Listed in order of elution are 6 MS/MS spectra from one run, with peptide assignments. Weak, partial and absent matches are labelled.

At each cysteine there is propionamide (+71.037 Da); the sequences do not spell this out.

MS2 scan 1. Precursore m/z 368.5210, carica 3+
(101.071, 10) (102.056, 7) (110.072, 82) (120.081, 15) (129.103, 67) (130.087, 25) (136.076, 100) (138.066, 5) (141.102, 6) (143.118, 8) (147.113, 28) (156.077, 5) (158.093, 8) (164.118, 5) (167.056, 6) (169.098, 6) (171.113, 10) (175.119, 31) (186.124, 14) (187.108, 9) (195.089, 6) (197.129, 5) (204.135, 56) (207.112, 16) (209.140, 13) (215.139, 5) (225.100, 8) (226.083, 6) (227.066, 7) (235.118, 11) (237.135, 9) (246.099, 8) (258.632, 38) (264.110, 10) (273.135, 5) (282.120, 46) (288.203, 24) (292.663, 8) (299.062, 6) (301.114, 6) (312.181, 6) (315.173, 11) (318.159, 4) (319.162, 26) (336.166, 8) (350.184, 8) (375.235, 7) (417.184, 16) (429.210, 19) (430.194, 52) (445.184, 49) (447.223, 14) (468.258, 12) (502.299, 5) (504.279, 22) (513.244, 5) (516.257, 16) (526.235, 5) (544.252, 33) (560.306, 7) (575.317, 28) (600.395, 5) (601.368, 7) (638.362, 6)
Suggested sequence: GSHYVIQDGK, 99%
Theoretical neutral mass: 1102.5407 Da; Mass error: +0.4 ppm; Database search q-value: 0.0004
Labelled peaks:
ion	m/z
immonium Y	136.08
immonium H	110.07
y1-H2O	129.10
y2	204.14
y4-NH3	430.19
b4	445.18
b3	282.12
b5	544.25
y1	147.11
y3	319.16
y1-NH3	130.09
internal YVIQ	504.28
y4-H2O	429.21
a5	516.26
y4	447.22
y2-H2O	186.12
b3-H2O	264.11
immonium Q	101.07
y2-NH3	187.11
internal SH	225.10
y5	560.31
internal QDG	301.11

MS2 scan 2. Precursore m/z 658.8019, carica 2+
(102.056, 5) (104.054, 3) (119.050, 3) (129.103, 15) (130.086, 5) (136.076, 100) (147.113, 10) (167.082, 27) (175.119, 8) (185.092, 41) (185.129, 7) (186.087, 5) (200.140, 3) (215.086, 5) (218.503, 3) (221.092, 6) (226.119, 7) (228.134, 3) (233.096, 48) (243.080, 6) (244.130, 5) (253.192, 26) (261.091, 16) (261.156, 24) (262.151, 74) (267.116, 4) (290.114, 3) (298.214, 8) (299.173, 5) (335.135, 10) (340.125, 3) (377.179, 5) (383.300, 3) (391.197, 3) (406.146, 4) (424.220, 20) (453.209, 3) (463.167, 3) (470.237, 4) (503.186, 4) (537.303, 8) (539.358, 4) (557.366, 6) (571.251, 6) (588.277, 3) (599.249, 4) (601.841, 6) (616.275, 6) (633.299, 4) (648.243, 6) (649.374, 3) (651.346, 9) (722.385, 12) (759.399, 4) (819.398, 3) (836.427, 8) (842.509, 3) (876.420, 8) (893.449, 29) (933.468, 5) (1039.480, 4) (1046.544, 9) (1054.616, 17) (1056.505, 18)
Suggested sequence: EMYGNANLYNK, 99%
Theoretical neutral mass: 1315.5867 Da; Mass error: +1.9 ppm; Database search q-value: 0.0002
Labelled peaks:
ion	m/z
immonium Y	136.08
a2	233.10
y8	893.45
y2	261.16
y3	424.22
y9	1056.51
b2	261.09
y1-H2O	129.10
y6	722.39
internal YGN	335.14
y1	147.11
y5	651.35
y8-NH3	876.42
y7	836.43
y4	537.30
b6-H2O	648.24
b2-H2O	243.08
internal YG	221.09
y2-NH3	244.13
internal NA	186.09
internal ANL	299.17
a1	102.06
y1-NH3	130.09
b3-H2O	406.15
y9-NH3	1039.48
immonium M	104.05
internal NL	228.13
internal NLY	391.20
y7-NH3	819.40
internal NL-CO	200.14
b4-H2O	463.17

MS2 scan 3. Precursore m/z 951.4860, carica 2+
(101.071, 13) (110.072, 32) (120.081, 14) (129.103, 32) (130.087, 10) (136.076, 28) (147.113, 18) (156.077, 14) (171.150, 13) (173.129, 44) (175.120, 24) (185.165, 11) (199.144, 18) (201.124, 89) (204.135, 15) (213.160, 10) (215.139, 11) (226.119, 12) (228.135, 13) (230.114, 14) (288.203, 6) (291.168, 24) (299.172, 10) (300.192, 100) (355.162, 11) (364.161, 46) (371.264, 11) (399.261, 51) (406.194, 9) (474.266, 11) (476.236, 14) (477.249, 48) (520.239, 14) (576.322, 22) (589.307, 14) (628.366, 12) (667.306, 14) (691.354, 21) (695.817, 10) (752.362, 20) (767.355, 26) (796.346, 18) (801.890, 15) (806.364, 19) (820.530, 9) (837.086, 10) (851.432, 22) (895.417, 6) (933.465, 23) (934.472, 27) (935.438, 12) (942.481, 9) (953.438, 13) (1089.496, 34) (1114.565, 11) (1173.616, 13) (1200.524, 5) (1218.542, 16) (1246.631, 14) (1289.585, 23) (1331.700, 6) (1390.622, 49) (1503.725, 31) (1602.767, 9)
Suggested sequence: TVVVITAEHGVEFNDSGK, 99%
Theoretical neutral mass: 1900.9531 Da; Mass error: +2.3 ppm; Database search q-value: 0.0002
Labelled peaks:
ion	m/z
b3	300.19
b2	201.12
b4	399.26
y13	1390.62
a2	173.13
y10	1089.50
y1-H2O	129.10
immonium H	110.07
y14	1503.73
y3	291.17
y12	1289.59
y16 2+	851.43
y14 2+	752.36
y1	147.11
internal VV	199.14
y7	796.35
y11	1218.54
y2	204.14
y15 2+	801.89
immonium F	120.08
y5	520.24
y6	667.31
internal VV-CO	171.15
internal IT	215.14
a4	371.26
internal VI-CO	185.17
y1-NH3	130.09
y13 2+	695.82
internal VI	213.16
y15	1602.77
y4	406.19
parent-H2O 2+	942.48
y8	895.42
y11-H2O	1200.52

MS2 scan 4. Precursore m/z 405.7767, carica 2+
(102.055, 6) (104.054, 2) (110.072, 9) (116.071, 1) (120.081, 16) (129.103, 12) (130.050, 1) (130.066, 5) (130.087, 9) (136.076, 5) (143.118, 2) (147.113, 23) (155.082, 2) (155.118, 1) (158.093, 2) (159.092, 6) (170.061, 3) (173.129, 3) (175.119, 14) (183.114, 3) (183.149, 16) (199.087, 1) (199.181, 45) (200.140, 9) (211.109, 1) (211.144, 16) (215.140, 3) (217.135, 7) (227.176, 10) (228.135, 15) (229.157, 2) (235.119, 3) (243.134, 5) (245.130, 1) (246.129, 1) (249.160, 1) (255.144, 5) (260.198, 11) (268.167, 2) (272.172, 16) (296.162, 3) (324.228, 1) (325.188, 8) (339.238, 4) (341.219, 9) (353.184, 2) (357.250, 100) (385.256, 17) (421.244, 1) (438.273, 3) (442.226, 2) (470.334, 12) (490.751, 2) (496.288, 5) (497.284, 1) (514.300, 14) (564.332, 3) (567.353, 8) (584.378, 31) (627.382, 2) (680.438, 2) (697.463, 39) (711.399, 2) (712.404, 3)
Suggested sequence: LLNLPLK, 50%; ILNLPLK, 50%
Labelled peaks (first sequence):
ion	m/z
y3	357.25
a2	199.18
y6	697.46
y5	584.38
y1	147.11
internal LP	211.14
internal LP-CO	183.15
internal LN	228.14
y1-H2O	129.10
y4	470.33
y2	260.20
b2	227.18
y1-NH3	130.09
internal LN-CO	200.14
b3	341.22
internal NLP	325.19
y5-NH3	567.35
y3-H2O	339.24
internal LNLP	438.27
y6-NH3	680.44
internal LPL	324.23

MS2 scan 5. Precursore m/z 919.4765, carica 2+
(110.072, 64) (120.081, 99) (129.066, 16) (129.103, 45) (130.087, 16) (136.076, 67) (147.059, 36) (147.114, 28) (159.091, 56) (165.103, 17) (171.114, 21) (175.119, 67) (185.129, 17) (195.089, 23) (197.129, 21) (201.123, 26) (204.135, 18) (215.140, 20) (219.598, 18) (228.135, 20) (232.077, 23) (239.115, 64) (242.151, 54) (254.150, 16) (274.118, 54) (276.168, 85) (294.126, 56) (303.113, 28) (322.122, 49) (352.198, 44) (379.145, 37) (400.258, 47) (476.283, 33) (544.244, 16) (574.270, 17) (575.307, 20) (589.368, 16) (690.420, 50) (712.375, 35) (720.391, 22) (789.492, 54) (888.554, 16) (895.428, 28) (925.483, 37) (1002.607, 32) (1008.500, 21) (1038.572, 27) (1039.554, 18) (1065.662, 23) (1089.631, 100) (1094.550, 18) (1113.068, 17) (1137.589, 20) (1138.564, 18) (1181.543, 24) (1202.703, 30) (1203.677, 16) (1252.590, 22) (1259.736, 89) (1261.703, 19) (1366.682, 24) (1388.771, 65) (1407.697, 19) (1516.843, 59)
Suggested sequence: FCGAEGLSNVVTLSTLR, 99%
Theoretical neutral mass: 1836.9404 Da; Mass error: -1.1 ppm; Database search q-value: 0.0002
Labelled peaks:
ion	m/z
y10	1089.63
immonium F	120.08
y12	1259.74
y1	175.12
y13	1388.77
y15	1516.84
a2	294.13
y7	789.49
y6	690.42
b2	322.12
b3	379.15
y4	476.28
y9	1002.61
y11	1202.70
internal CGA	303.11
y8	888.55
y5	589.37

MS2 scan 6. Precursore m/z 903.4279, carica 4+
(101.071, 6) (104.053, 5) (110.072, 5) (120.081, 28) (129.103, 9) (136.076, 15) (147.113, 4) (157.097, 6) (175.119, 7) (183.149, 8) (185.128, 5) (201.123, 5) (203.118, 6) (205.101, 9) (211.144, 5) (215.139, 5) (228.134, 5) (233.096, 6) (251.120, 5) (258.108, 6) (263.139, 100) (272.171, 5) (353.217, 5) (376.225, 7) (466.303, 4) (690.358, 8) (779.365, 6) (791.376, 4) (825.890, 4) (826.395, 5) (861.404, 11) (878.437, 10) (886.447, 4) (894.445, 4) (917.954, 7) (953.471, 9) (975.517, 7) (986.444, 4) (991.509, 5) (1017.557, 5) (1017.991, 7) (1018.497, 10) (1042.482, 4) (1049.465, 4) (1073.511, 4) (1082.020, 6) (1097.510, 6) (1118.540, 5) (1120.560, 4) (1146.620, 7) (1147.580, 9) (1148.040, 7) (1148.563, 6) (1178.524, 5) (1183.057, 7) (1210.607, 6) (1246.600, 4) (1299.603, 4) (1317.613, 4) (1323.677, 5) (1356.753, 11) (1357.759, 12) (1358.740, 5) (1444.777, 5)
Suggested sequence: FMSDASIYAFLAMQEAIASSGLKEEEYQNNPR, 90%
Theoretical neutral mass: 3609.6756 Da; Mass error: +1.9 ppm; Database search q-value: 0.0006
Labelled peaks:
ion	m/z
immonium F	120.08
immonium Y	136.08
y15 2+	861.40
y18 2+ 13C	1018.50
y17 2+	953.47
y1	175.12
y16 2+	917.95
y18 2+	1017.99
y21 2+	1183.06
y19 2+	1082.02
immonium Q	101.07
y9	1178.52
a2	251.12
y2	272.17
y14 2+ 13C	826.40
immonium M	104.05
b12-H2O	1299.60
b12	1317.61
b11	1246.60
y6	791.38
y14 2+	825.89
y19-NH3 2+	1073.51
y8	1049.47
b9	986.44

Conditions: Enzyme: trypsin. The instrument used was Q Exactive.